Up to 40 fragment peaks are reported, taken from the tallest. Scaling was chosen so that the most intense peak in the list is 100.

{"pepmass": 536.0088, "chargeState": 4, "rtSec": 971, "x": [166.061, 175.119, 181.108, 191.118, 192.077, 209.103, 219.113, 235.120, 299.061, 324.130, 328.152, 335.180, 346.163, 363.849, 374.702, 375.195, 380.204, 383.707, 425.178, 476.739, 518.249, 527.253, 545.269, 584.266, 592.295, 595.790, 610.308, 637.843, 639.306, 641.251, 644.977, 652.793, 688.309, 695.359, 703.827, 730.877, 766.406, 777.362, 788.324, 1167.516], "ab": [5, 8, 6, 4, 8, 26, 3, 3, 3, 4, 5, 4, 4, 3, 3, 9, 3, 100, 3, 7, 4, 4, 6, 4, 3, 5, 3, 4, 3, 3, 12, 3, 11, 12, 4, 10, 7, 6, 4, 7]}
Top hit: AHHK(+114.04)FSETHADPHNSRR (confident)
Modified residues: a diglycine remnant of ubiquitin on K4
Chemical formula: C89H133N35O28
Monoisotopic mass: 2140.0059 Da
Mass error: +0.1 ppm
Intensity explained: 76%
Bond coverage: 11 of 16
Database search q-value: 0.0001
Observed mass: 2140.006 Da
Matched peaks:
ion	m/z
y1	175.119
a2	181.108
b2	209.103
int. PH	235.120
int. HAD	324.130
b3-H2O	328.152
y5(2+)	335.180
b3	346.163
y9(3+)	363.849
y6-H2O(2+)	374.702
y6-NH3(2+)	375.195
int. HK(+114.04)	380.204
y6(2+)	383.707
int. THAD	425.178
y8(2+)	476.739
y16(4+)	518.249
y9(2+)	545.269
int. PHNSR	592.295
y10(2+)	595.790
y15(3+)	644.977
b11(2+)	688.309
y12(2+)	703.827
y6	766.406
y13(2+)	777.362

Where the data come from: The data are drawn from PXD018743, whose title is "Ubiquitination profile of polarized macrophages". Sample organism: Mus musculus. Conditions of this sample: material: macrophages; treatment: lipopolysaccharide; extract: K-ε-GG ubiquitin remnant peptide enrichment. The protease here was trypsin. The instrument was Q Exactive, and the fragmentation method was HCD.